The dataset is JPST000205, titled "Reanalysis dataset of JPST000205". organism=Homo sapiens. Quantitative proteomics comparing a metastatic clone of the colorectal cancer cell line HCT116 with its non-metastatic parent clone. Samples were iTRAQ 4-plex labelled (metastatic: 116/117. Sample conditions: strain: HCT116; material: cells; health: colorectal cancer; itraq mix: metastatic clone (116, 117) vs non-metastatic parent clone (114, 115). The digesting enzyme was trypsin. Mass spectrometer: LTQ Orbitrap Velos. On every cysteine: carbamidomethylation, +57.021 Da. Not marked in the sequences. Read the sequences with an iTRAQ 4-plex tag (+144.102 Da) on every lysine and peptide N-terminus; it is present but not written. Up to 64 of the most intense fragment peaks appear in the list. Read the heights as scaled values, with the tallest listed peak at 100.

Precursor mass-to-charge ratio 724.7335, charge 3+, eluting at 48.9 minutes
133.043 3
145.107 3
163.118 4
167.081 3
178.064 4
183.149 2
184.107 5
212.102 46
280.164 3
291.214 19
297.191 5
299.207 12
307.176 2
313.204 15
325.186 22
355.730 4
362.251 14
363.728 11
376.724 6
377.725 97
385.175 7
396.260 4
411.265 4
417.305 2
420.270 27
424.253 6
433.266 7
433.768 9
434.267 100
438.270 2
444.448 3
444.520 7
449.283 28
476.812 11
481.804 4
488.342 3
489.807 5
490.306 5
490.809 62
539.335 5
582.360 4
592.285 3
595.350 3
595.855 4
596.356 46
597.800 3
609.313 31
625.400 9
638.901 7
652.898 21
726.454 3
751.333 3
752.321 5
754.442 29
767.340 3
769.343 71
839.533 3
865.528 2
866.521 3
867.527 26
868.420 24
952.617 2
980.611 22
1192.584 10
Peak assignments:
  133.04 imm. C(cam)
  145.11 intact tag
  184.11 internal PN-CO
  212.10 internal PN
  291.21 y1
  313.20 b3++
  325.19 internal LPN
  362.25 y2
  377.73 b4++
  385.18 y5++
  417.31 b1
  424.25 internal PNLV
  434.27 b5++
  438.27 internal ILPN
  449.28 y3
  481.80 b6-H2O++
  488.34 b2
  490.81 b6++
  539.34 b7++
  592.29 y4-NH3
  596.36 b8++
  609.31 y4
  625.40 b3
  652.90 b9++
  751.33 y5-H2O
  752.32 y5-NH3
  754.44 b4
  769.34 y5
  839.53 a5
  867.53 b5
  952.62 a6
  980.61 b6
  1192.58 y9
Putative IDs:
1. KAHEILPNLVCCSAK, 0.99
Modified residues: only the fixed ones
Elemental formula: C86[13C]9H162N25[15N]3O25S2
Error: -6.1 ppm
Share of listed intensity explained: 79%
Bond coverage: 14 of 14
Protein's organism: Homo sapiens
Neutral mass: 2171.179 Da